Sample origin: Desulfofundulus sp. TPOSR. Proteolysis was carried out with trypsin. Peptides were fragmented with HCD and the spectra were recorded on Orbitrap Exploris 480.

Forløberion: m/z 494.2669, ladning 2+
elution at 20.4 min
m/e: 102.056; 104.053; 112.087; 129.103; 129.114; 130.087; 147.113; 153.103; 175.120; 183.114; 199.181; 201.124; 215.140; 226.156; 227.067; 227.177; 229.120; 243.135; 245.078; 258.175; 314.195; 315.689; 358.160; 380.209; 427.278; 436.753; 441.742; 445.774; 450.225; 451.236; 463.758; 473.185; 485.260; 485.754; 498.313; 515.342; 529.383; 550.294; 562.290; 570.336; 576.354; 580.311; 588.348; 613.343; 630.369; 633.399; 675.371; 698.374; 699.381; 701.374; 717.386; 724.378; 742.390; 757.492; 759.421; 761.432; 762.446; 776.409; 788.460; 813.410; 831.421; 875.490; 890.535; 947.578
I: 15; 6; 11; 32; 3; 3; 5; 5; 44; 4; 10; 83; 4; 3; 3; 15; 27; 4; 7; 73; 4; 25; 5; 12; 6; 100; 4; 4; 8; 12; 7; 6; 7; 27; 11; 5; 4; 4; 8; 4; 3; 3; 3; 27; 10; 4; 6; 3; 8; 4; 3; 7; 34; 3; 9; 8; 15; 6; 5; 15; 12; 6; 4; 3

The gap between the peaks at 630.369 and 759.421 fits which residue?
The gap comes to 129.052. The residue that fits is glutamate (E), residue mass 129.043.

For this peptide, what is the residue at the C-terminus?
The residue is arginine (R).

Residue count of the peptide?
Residue count: 8.

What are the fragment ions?
102.056 (imm E); 112.087 (imm R-NH3); 129.114 (imm R); 175.120 (y1); 201.124 (a2); 215.140 (internal-LE-CO); 227.067 (internal-ED-H2O); 229.120 (b2); 243.135 (internal-LE); 245.078 (internal-ED); 258.175 (y4²⁺); 314.195 (y2-NH3); 315.689 (y5²⁺); 358.160 (b3); 380.209 (y6²⁺); 427.278 (y3-NH3); 436.753 (y7²⁺); 473.185 (b4); 485.260 (precursor-H2O²⁺); 485.754 (precursor-NH3²⁺); 498.313 (y4-NH3); 515.342 (y4); 613.343 (y5-NH3); 630.369 (y5); 742.390 (y6-NH3); 759.421 (y6); 813.410 (b7)

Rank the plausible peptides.
#1 DLEDALRR [probable]

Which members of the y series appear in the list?
y1, y4, y5, y6 and y7.

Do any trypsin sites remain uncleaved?
1 missed, following R7.